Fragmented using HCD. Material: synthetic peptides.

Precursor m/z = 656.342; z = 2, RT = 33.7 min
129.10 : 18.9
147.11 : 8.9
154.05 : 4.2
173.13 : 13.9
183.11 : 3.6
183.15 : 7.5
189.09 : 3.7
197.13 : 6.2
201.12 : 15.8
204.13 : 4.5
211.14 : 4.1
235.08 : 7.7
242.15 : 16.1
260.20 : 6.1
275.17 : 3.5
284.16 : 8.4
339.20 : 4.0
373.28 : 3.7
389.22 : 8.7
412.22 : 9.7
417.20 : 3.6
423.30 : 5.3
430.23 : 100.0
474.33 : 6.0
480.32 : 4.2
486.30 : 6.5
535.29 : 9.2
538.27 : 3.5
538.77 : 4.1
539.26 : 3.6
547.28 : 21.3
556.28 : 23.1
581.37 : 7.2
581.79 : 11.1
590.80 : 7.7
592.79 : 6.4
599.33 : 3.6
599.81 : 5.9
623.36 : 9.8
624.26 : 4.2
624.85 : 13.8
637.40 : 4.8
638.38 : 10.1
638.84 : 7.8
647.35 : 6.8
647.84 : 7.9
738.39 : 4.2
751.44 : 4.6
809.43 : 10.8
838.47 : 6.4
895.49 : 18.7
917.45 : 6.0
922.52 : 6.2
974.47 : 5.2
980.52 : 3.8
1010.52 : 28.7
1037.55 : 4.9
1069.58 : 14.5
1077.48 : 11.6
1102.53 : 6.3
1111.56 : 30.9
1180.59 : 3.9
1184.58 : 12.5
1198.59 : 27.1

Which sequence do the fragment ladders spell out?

The neutral mass of the precursor (m/z 656.342, 2+) is 1310.669 Da.

The y ions, taken from the C-terminus, build up from water plus a proton (19.018):
y1 147.11: +128.09 = K
y2 260.20: +113.09 = L/I
y3 373.28: +113.08 = L/I
y4 474.33: +101.05 = T
y5 637.40: +163.07 = Y
y6 751.44: +114.04 = N
y7 838.47: +87.03 = S
y8 895.49: +57.02 = G
y9 1010.52: +115.03 = D
y10 1111.56: +101.04 = T
y11 1198.59: +87.03 = S
Difference between MH+ and the last y ion: 113.09 = L/I

b series | from N-terminus | start H+ (1.007):
b2 201.12: +200.11 = possibly L/I + S, or T + V
b4 417.20: +216.08 = possibly D + T, or E + S

Match: ISTDGSNYTLLK, calculated mass 1310.672 Da. The mass differences alone cannot distinguish L from I.

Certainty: near certain, 99%
Fragment ions: 129.10 = y1-H2O; 147.11 = y1; 173.13 = a2; 183.11 = b2-H2O; 201.12 = b2; 260.20 = y2; 284.16 = b3-H2O; 373.28 = y3; 417.20 = b4; 474.33 = y4; 547.28 = y10-H2O 2+; 556.28 = y10 2+; 599.81 = y11 2+; 637.40 = y5; 751.44 = y6; 838.47 = y7; 895.49 = y8; 1010.52 = y9; 1111.56 = y10; 1180.59 = y11-H2O; 1198.59 = y11